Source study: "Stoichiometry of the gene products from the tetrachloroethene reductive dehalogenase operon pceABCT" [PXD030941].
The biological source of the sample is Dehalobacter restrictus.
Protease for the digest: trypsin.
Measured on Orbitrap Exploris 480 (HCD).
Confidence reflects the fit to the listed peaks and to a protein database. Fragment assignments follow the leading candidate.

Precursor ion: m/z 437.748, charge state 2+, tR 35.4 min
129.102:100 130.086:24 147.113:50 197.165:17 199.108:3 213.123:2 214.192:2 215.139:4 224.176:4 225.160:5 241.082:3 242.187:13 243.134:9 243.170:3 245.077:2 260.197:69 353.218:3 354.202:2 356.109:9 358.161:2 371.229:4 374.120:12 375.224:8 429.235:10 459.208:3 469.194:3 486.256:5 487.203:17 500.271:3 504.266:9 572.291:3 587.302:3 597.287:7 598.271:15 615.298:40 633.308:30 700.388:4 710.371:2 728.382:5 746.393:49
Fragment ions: 129.102 = y1-H2O | 130.086 = y1-NH3 | 147.113 = y1 | 214.192 = a2 | 215.139 = internal-LE-CO | 224.176 = b2-H2O | 225.160 = b2-NH3 | 242.187 = b2 | 243.134 = internal-LE | 243.170 = y2-NH3 | 245.077 = internal-ED | 260.197 = y2 | 353.218 = b3-H2O | 354.202 = b3-NH3 | 356.109 = internal-EED-H2O | 358.161 = internal-EDL | 371.229 = b3 | 374.120 = internal-EED | 375.224 = y3 | 429.235 = prec-NH3++ | 486.256 = y4-H2O | 487.203 = internal-LEED | 500.271 = b4 | 504.266 = y4 | 587.302 = a5 | 597.287 = b5-H2O | 598.271 = b5-NH3 | 615.298 = b5 | 633.308 = y5 | 700.388 = a6 | 710.371 = b6-H2O | 728.382 = b6 | 746.393 = y6
Top candidate: KLEEDLK (confidence 0.99)
PTMs: none
Elemental formula: C38H67N9O14
Calculated monoisotopic mass: 873.4807 Da
Cleavages seen: 6 of 6
From protein: Peptide chain release factor 1 (prfA, A0A857DP42)
Location: 90-96
Residues whose order the peaks leave open: none